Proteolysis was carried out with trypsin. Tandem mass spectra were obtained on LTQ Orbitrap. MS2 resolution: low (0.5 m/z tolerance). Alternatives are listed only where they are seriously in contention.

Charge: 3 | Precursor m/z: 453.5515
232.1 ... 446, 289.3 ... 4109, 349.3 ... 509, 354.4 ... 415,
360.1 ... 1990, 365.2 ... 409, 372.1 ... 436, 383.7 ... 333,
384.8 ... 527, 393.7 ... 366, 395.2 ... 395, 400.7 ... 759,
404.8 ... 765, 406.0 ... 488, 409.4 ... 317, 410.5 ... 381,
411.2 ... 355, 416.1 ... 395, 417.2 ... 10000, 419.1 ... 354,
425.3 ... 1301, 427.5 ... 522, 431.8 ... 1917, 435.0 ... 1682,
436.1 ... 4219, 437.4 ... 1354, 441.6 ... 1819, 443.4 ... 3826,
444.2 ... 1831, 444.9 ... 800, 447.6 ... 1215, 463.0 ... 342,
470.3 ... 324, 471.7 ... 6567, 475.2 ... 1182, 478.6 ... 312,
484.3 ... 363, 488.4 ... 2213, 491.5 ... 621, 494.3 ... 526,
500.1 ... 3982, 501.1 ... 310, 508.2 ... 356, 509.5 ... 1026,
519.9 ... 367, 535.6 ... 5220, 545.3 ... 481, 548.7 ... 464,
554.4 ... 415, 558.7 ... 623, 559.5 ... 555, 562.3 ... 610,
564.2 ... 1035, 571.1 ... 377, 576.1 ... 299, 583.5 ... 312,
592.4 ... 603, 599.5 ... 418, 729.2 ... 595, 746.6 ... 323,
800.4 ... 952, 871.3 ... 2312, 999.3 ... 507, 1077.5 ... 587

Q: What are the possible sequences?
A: GGEGASGAAAAAAGAGGR, 0.99

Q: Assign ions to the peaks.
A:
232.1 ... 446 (y2+), 289.3 ... 4109 (y3+), 349.3 ... 509 (n/a), 354.4 ... 415 (n/a),
360.1 ... 1990 (y4+), 365.2 ... 409 (b10++), 372.1 ... 436 (b5+), 383.7 ... 333 (n/a),
384.8 ... 527 (n/a), 393.7 ... 366 (n/a), 395.2 ... 395 (n/a), 400.7 ... 759 (n/a),
404.8 ... 765 (n/a), 406.0 ... 488 (n/a), 409.4 ... 317 (n/a), 410.5 ... 381 (n/a),
411.2 ... 355 (n/a), 416.1 ... 395 (n/a), 417.2 ... 10000 (y5+), 419.1 ... 354 (n/a),
425.3 ... 1301 (n/a), 427.5 ... 522 (n/a), 431.8 ... 1917 (n/a), 435.0 ... 1682 (n/a),
436.1 ... 4219 (b12++), 437.4 ... 1354 (n/a), 441.6 ... 1819 (n/a), 443.4 ... 3826 (n/a),
444.2 ... 1831 (n/a), 444.9 ... 800 (n/a), 447.6 ... 1215 (parent-H2O+++), 463.0 ... 342 (n/a),
470.3 ... 324 (y6-H2O+), 471.7 ... 6567 (b13++), 475.2 ... 1182 (n/a), 478.6 ... 312 (n/a),
484.3 ... 363 (n/a), 488.4 ... 2213 (y6+), 491.5 ... 621 (n/a), 494.3 ... 526 (y13++),
500.1 ... 3982 (b14++), 501.1 ... 310 (n/a), 508.2 ... 356 (n/a), 509.5 ... 1026 (n/a),
519.9 ... 367 (n/a), 535.6 ... 5220 (b15++), 545.3 ... 481 (n/a), 548.7 ... 464 (n/a),
554.4 ... 415 (n/a), 558.7 ... 623 (n/a), 559.5 ... 555 (n/a), 562.3 ... 610 (n/a),
564.2 ... 1035 (b16++), 571.1 ... 377 (n/a), 576.1 ... 299 (n/a), 583.5 ... 312 (n/a),
592.4 ... 603 (n/a), 599.5 ... 418 (n/a), 729.2 ... 595 (b10+), 746.6 ... 323 (n/a),
800.4 ... 952 (b11+), 871.3 ... 2312 (b12+), 999.3 ... 507 (n/a), 1077.5 ... 587 (n/a)

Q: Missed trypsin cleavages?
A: No, none.

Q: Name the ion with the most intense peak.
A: What appears at m/z 417.2 is y5+, namely the last 5 residues (GAGGR), charge 1+.

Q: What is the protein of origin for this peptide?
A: Major ampullate spidroin 3C variant 1 (MaSp3C1, A0A8X6USJ2), residues 588 to 605.

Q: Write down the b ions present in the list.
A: b5, b10, b11, b12, b13, b14, b15 and b16.